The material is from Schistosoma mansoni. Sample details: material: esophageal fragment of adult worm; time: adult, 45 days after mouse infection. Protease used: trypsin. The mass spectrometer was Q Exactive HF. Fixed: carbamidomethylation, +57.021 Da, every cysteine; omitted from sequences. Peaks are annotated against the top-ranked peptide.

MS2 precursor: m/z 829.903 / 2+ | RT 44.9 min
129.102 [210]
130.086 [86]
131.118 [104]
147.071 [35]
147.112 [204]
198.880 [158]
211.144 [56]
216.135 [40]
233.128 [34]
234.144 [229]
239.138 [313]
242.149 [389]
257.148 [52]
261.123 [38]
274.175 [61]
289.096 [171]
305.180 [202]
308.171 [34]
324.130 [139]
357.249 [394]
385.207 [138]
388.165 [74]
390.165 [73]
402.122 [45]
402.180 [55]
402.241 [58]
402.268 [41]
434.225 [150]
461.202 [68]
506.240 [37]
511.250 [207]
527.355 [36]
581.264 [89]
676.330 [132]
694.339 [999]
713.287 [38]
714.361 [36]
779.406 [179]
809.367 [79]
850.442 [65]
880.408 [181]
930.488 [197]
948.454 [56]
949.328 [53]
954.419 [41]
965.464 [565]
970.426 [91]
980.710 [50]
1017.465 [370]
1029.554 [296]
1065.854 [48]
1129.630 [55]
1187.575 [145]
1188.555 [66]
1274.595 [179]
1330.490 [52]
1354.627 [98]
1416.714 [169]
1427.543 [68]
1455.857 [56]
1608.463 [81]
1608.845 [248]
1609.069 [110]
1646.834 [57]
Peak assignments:
mz,ion
147.112,y1
234.144,y2
305.180,y3
434.225,y4
694.339,y6
809.367,y7
880.408,y8
1017.465,y9
1187.575,y11
1274.595,y12
257.148,b2
385.207,b3
779.406,b7
850.442,b8
965.464,b9
1354.627,b12
129.102,y1-H2O
130.086,y1-NH3
216.135,y2-H2O
676.330,y6-H2O
239.138,b2-H2O
511.250,b5-H2O
948.454,b9-NH3
233.128,int. PY-CO
261.123,int. PY
308.171,int. GIH
324.130,int. HAD
390.165,int. PYE
461.202,int. PYEA
Ranking:
* (+42.01)-TLQSGIHADPYEASK	firm
Mods: acetylation on the N-terminus
Intensity explained: 59%
Bonds covered: 11 of 14
Neutral mass: 1657.791 Da
Order not fixed by the main ion series: T1-L2, G5-I6, P10-Y11
Likely interfering peptide: LQCQVVDSSNGIPIK, charge 2, m/z 829.43; its peaks: b2 242.149, y3 357.249, b3 402.180, y5 527.355, y9 930.488, y10 1029.554, y13 1416.714